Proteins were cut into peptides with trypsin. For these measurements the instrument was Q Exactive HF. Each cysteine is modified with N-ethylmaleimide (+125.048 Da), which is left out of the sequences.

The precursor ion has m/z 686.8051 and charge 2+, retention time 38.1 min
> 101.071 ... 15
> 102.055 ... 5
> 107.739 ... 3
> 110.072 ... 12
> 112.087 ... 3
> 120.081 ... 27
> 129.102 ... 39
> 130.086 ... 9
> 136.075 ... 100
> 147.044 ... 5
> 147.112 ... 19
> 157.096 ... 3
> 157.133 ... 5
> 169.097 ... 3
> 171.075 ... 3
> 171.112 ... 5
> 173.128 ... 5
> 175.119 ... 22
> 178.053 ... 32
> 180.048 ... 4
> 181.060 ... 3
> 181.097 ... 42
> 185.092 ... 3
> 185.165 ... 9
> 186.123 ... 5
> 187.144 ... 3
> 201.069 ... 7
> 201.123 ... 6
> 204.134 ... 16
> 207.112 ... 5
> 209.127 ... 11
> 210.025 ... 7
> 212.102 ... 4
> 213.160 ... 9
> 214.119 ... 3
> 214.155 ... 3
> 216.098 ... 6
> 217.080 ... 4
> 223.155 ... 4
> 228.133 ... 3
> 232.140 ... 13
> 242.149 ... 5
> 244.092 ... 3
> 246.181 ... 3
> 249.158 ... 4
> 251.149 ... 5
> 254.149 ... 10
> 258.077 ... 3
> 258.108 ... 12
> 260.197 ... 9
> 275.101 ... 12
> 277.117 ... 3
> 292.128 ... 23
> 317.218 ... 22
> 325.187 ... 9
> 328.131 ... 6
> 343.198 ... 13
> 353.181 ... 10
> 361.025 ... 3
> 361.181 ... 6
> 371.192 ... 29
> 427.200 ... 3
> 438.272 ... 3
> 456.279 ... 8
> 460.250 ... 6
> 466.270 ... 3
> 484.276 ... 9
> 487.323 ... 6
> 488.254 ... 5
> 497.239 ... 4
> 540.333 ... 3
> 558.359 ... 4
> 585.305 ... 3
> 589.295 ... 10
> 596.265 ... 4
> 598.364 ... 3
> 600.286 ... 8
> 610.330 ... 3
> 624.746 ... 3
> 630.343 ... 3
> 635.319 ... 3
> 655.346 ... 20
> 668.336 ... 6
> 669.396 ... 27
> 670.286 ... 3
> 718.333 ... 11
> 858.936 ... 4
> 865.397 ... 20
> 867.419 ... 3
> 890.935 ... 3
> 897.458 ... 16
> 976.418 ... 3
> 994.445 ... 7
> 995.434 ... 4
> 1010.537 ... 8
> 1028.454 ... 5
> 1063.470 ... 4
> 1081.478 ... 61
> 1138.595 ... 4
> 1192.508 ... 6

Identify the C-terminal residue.
Residue: arginine (R).

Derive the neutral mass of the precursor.
Subtract 1.00728 from the m/z and multiply the result by 2: 1371.596 Da.

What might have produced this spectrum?
YQSEFEEVEGR
Match probability: 99%

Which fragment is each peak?
imm(Q) at 101.071 | imm(E) at 102.055 | imm(R-NH3) at 112.087 | imm(F) at 120.081 | imm(Y) at 136.075 | y1 at 175.119 | y2 at 232.140 | b2-NH3 at 275.101 | b2 at 292.128 | y3 at 361.181 | y4 at 460.250 | y5 at 589.295 | y10-H2O^2 at 596.265 | y6 at 718.333 | y7 at 865.397 | y8 at 994.445 | y9-H2O at 1063.470 | y9 at 1081.478 | y10-NH3 at 1192.508